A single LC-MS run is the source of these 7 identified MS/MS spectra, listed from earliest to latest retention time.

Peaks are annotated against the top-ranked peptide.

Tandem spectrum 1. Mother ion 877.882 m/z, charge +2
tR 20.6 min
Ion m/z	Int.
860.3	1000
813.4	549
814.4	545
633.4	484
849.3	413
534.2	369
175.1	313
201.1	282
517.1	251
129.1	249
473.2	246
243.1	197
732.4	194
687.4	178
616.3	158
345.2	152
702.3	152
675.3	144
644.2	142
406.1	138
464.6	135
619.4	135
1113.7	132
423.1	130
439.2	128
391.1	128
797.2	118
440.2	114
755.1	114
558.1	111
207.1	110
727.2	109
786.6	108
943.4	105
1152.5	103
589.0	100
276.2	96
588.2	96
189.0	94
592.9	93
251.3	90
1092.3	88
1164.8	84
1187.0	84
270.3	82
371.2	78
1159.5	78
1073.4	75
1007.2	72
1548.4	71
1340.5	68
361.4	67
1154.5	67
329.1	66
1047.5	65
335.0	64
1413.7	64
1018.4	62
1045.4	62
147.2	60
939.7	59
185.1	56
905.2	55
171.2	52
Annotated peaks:
| m/z | ion |
|---|---|
| 207.1 | y2 +ST |
| 201.1 | b2 +AE |
| 702.3 | b6 |
| 473.2 | b8 2+ +NE |
| 1092.3 | b9 +M[Oxidation] |
| 189.0 | y2-H2O |
Candidate sequences:
1. AEMKELNEM[Oxidation]QQEAST [probable, 90%]
Calculated mass: 1753.7499 Da
Observed mass: 1753.749 Da

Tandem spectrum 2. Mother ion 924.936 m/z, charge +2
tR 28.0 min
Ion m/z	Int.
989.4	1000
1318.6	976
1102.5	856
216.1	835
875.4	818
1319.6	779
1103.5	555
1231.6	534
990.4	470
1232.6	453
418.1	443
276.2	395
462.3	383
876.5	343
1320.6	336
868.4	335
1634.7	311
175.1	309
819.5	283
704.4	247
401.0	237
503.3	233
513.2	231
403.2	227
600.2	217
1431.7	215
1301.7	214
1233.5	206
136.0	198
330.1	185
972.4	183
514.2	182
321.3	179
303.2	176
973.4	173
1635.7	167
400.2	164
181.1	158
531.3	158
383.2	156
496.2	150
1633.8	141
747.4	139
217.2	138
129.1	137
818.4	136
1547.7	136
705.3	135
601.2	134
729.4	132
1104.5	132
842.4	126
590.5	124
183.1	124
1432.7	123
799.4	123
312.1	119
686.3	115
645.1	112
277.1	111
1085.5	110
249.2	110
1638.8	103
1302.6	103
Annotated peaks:
| m/z | ion |
|---|---|
| 175.1 | y1 +R |
| 276.2 | y2 +T |
| 462.3 | y4 +SV |
| 704.4 | y6 +NQ |
| 818.4 | y7 +N |
| 875.4 | y8 +G |
| 989.4 | y9 +N |
| 1102.5 | y10 +L |
| 1231.6 | y11 +E |
| 1318.6 | y12 +S |
| 1431.7 | y13 +L |
| 1633.8 | y15 +SD |
| 216.1 | b2 +SQ |
| 303.2 | b3 +S |
| 418.1 | b4 +D |
| 531.3 | b5 +L |
| 747.4 | b7 +SE |
| 686.3 | y6-H2O |
| 972.4 | y9-NH3 |
| 1085.5 | y10-NH3 |
| 1301.7 | y12-NH3 |
| 400.2 | b4-H2O |
| 401.0 | b4-NH3 |
| 513.2 | b5-H2O |
| 600.2 | b6-H2O |
| 729.4 | b7-H2O |
| 842.4 | b8-H2O |
| 503.3 | a5 |
| 705.3 | y6 13C |
| 876.5 | y8 13C |
| 990.4 | y9 13C |
| 1103.5 | y10 13C |
| 1232.6 | y11 13C |
| 1302.6 | y12-NH3 13C |
| 1319.6 | y12 13C |
| 1432.7 | y13 13C |
Candidate sequences:
1. SQSDLSELNGNNQSVTR [confident, 99%]
Calculated mass: 1847.8609 Da
Observed mass: 1847.857 Da

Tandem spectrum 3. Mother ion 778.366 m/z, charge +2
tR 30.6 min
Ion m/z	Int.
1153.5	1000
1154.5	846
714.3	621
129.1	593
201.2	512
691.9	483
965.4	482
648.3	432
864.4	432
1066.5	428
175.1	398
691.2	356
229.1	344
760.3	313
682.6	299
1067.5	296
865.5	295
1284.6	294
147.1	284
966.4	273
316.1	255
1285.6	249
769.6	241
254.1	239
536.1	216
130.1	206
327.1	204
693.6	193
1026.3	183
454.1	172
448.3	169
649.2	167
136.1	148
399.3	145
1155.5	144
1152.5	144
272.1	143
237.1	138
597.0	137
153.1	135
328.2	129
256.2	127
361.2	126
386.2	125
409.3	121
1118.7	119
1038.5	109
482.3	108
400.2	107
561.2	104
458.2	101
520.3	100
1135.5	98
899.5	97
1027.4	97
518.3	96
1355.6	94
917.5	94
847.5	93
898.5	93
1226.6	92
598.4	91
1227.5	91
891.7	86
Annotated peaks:
| m/z | ion |
|---|---|
| 175.1 | y1 +R |
| 361.2 | y3 +SV |
| 448.3 | y4 +S |
| 561.2 | y5 +L |
| 648.3 | y6 +S |
| 864.4 | y8 +SE |
| 965.4 | y9 +T |
| 1066.5 | y10 +T |
| 1153.5 | y11 +S |
| 1284.6 | y12 +M |
| 691.2 | y13 2+ +P |
| 272.1 | b3 +SSP |
| 256.2 | y2-H2O |
| 760.3 | y7-NH3 |
| 1135.5 | y11-H2O |
| 254.1 | b3-H2O |
| 147.1 | a2 |
| 769.6 | precursor-H2O 2+ |
| 649.2 | y6 13C |
| 865.5 | y8 13C |
| 966.4 | y9 13C |
| 1067.5 | y10 13C |
| 1154.5 | y11 13C |
| 1285.6 | y12 13C |
Candidate sequences:
1. SSPMSTTSESLSSVR [confident, 99%]
Calculated mass: 1554.7196 Da
Observed mass: 1554.717 Da

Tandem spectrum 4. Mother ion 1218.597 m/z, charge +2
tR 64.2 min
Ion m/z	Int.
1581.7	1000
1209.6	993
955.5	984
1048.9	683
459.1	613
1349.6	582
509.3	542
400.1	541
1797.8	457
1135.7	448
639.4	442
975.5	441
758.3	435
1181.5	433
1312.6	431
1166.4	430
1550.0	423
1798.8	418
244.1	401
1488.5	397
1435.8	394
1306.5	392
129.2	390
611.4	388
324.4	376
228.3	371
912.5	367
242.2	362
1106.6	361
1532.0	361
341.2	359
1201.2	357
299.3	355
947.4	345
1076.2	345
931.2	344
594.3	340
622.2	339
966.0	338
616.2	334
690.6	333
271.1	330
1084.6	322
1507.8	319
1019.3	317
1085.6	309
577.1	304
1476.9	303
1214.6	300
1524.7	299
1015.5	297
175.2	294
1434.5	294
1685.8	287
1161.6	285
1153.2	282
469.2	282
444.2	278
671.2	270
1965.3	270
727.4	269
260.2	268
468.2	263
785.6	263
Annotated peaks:
| m/z | ion |
|---|---|
| 175.2 | y1 +R |
| 400.1 | y3 +PQ |
| 616.2 | y5 +SE |
| 955.5 | y8 +PEL |
| 1084.6 | y9 +E |
| 1312.6 | y11 +VE |
| 1524.7 | y13 +PD |
| 1581.7 | y14 +G |
| 1797.8 | y16 +SE |
| 1048.9 | y19 2+ +QGI |
| 341.2 | b3 +QVL |
| 469.2 | b4 +Q |
| 639.4 | b6 +GI |
| 912.5 | b9 +SEG |
| 509.3 | b5-NH3 |
| 1106.6 | b11-H2O |
| 611.4 | a6 |
| 1209.6 | precursor-H2O 2+ |
| 1798.8 | y16 13C |
Candidate sequences:
1. QVLQGISEGPDVEEPELSEPQR [confident, 99%]
Calculated mass: 2435.1816 Da
Observed mass: 2435.179 Da

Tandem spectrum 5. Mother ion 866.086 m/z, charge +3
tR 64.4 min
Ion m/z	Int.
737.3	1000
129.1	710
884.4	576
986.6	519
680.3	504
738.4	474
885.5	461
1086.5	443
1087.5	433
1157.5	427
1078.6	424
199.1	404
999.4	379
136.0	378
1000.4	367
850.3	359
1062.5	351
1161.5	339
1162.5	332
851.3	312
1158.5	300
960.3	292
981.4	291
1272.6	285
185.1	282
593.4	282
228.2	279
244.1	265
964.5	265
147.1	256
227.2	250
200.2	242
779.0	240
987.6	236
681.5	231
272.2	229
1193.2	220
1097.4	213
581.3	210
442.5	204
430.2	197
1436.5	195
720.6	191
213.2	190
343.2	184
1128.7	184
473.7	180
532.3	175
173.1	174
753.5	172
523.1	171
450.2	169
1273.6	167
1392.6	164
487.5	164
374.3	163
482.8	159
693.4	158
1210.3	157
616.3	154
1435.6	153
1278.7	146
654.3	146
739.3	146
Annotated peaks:
| m/z | ion |
|---|---|
| 272.2 | y2 +PR |
| 430.2 | y4 +SA |
| 593.4 | y5 +Y |
| 680.3 | y6 +S |
| 737.3 | y7 +G |
| 884.4 | y8 +F |
| 999.4 | y9 +D |
| 1086.5 | y10 +S |
| 1157.5 | y11 +A |
| 1272.6 | y12 +D |
| 1435.6 | y13 +Y |
| 850.3 | b8 |
| 1062.5 | b10 +IV |
| 1161.5 | b11 +V |
| 720.6 | b13 2+ +YD |
| 981.4 | y9-H2O |
| 343.2 | y3 or a4 |
| 581.3 | b6-H2O or b11 2+ |
| 136.0 | immonium Y |
| 681.5 | y6 13C |
| 738.4 | y7 13C |
| 1158.5 | y11 13C |
| 1273.6 | y12 13C |
Candidate sequences:
1. LGISNNNHIVVYDASDFGSYSAPR [confident, 99%]
Calculated mass: 2595.2354 Da
Observed mass: 2595.236 Da

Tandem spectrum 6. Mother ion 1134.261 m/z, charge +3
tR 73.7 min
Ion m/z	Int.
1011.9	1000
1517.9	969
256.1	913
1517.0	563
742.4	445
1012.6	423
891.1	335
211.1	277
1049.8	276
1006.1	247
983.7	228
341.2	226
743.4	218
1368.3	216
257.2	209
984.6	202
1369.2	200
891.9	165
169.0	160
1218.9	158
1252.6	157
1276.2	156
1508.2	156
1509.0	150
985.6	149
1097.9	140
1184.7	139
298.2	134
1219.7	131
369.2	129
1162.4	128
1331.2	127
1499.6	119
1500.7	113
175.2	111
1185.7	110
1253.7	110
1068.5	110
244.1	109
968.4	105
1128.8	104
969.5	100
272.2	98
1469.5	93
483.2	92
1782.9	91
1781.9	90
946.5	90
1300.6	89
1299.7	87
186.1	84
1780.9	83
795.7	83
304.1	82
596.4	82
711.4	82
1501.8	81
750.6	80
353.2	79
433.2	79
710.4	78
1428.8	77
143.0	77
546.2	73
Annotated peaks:
| m/z | ion |
|---|---|
| 175.2 | y1 +R |
| 304.1 | y2 +E |
| 433.2 | y3 +E |
| 546.2 | y4 +I |
| 742.4 | y6 +PV |
| 1184.7 | y10 |
| 1299.7 | y11 +D |
| 1428.8 | y12 +E |
| 1499.6 | y13 +A |
| 750.6 | y13 2+ |
| 1780.9 | y16 +PAI |
| 891.1 | y16 2+ |
| 983.7 | y18 2+ +GQ |
| 1097.9 | y20 2+ +EV |
| 1162.4 | y21 2+ +E |
| 1218.9 | y22 2+ +N |
| 1368.3 | y25 2+ +GQL |
| 1517.0 | y28 2+ +PAE |
| 1011.9 | y28 3+ |
| 143.0 | b2 +AA |
| 256.1 | b3 +L |
| 369.2 | b4 +L |
| 341.2 | a4 |
| 743.4 | y6 13C |
| 1185.7 | y10 13C |
| 1300.6 | y11 13C |
| 1500.7 | y13 13C |
| 1781.9 | y16 13C |
Candidate sequences:
1. AALLPAEGQLNEEVGQPAIAEDTVNKPVIEER [confident, 99%]
Calculated mass: 3399.7522 Da
Observed mass: 3399.761 Da

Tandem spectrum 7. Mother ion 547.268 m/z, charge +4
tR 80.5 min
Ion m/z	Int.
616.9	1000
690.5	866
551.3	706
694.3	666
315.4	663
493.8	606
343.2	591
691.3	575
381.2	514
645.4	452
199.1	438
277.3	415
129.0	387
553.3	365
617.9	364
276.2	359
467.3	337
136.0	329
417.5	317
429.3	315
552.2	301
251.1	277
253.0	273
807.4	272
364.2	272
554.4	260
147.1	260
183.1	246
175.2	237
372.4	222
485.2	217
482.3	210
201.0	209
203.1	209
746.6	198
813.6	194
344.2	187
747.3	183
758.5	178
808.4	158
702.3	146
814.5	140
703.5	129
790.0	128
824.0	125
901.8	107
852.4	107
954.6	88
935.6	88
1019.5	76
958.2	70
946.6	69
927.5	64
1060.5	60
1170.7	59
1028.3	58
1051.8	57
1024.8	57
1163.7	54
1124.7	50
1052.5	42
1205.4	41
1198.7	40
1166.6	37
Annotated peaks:
| m/z | ion |
|---|---|
| 175.2 | y1 +R |
| 315.4 | y6 2+ |
| 429.3 | y8 2+ +ID |
| 493.8 | y9 2+ +E |
| 551.3 | y10 2+ +D |
| 616.9 | y11 2+ +M |
| 690.5 | y12 2+ +F |
| 747.3 | y13 2+ +I |
| 645.4 | y17 3+ |
| 691.3 | y18 3+ +H |
| 253.0 | b2 +DH |
| 381.2 | b3 +Q |
| 694.3 | b6 +PCI |
| 807.4 | b7 +I |
| 954.6 | b8 +F |
| 364.2 | b3-NH3 |
| 808.4 | b7 13C |
Candidate sequences:
1. DHQPCIIFMDEIDAIGGRR [confident, 99%]
Calculated mass: 2185.0408 Da
Observed mass: 2185.043 Da

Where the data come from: The biological material was derived from Xenopus laevis. Conditions of this sample: material: egg extract; extract: biotinylated H3.3 N-terminal tail peptide pull-down, streptavidin beads. Proteins were subjected to digestion with trypsin. Spectra were recorded on Orbitrap Fusion using HCD fragmentation. Fragment masses are of low resolution, good to about 0.5 m/z.